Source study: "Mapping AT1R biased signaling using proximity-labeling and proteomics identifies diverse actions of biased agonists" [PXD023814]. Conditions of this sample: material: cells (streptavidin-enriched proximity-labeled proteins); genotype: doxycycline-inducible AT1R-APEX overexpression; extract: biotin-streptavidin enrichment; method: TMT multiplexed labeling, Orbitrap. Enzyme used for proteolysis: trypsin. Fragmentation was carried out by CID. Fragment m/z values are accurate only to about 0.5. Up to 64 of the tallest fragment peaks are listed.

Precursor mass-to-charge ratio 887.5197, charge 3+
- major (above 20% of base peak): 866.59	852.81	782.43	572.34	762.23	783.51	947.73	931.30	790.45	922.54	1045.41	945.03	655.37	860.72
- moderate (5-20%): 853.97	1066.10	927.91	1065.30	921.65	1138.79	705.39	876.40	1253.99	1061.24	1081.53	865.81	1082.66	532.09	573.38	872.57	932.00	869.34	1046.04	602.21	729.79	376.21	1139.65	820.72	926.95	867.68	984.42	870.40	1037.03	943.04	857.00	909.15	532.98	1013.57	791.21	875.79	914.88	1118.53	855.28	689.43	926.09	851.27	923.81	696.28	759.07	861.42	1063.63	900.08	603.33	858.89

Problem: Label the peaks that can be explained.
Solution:
mz,ion
376.21,y1
572.34,y3
573.38,y3 iso1
655.37,b9++
762.23,b11++
782.43,y5
783.51,y5 iso1
790.45,b12++
851.27,b5-H2O
858.89,y14-H2O++
869.34,b5
984.42,y7
1045.41,b17++
1081.53,y8
1138.79,y9
1139.65,y9 iso1

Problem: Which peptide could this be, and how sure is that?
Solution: [+229.1629]-LLHYLGHVM[+15.9949]VNGPTTPIPVK[+229.1629]
Assignment confidence: 0.99

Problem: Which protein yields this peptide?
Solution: Pyruvate carboxylase, mitochondrial (PC, P11498), residues 500 to 519.

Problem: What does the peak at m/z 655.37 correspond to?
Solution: The signal at m/z 655.37 corresponds to b9++, namely the first 9 residues (LLHYLGHVM), charge 2+.